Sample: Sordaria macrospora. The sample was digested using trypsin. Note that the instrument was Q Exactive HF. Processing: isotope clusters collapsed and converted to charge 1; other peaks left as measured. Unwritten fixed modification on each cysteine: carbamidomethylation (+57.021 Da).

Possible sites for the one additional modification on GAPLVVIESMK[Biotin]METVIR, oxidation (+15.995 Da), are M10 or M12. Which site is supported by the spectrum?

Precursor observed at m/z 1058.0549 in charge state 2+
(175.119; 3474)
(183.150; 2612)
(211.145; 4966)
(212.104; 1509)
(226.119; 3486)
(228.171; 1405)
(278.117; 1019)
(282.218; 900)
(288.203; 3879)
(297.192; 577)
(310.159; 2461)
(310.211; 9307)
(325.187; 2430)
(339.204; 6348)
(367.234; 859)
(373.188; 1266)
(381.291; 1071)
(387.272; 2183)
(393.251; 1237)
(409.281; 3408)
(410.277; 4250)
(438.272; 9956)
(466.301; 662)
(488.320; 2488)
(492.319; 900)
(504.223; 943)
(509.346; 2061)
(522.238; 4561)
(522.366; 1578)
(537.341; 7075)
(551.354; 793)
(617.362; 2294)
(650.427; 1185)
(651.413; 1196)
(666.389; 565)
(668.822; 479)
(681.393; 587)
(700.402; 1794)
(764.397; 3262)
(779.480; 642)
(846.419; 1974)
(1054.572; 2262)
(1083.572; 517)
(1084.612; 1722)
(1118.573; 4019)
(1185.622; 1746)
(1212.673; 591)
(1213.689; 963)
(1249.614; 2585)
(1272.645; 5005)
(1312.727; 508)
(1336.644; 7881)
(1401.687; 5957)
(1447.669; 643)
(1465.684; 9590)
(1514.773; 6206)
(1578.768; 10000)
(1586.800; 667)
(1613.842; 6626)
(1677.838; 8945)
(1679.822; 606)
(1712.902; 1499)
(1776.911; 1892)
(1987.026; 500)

Supporting ion data: y6 at 764.397 and y7 at 1118.573. Fit: M12, not M10. The modification resides on M12; written in full, GAPLVVIESMK[Biotin]M[Oxidation]ETVIR.

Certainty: 0.90
Fragment assignments:
1578.77 y11
438.27 b5
1465.68 y10
310.21 int(PLV)
1677.84 y12
1336.64 y9
537.34 b6
1613.84 y12-CH4SO
339.20 b4
1514.77 y11-CH4SO
1401.69 y10-CH4SO
1272.65 y9-CH4SO
211.15 int(PL)
410.28 a5
1118.57 y7
288.20 y2
226.12 b3
175.12 y1
409.28 int(PLVV)
764.40 y6
183.15 int(PL-CO)
1249.61 y8
488.32 y4
617.36 y5
1054.57 y7-CH4SO
387.27 y3
509.35 a6
1776.91 y13
700.40 y6-CH4SO
1185.62 y8-CH4SO
522.37 int(PLVVI)
1712.90 y13-CH4SO
651.41 int(PLVVIE)
650.43 b7
1447.67 y10-H2O
668.82 y9++